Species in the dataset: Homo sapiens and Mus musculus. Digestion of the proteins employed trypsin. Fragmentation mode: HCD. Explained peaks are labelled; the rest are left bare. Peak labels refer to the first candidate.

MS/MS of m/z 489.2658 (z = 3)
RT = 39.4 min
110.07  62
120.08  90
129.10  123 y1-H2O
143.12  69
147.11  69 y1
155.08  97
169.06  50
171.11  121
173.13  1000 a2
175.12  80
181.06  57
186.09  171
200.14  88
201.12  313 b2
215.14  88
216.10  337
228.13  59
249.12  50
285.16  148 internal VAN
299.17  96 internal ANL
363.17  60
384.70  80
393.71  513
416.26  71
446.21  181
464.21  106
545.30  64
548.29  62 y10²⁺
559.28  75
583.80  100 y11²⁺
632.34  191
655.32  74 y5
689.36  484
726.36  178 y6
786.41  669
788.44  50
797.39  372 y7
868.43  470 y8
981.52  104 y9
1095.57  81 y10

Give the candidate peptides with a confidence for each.
SLVANLAAANCYKK (confidence 0.99)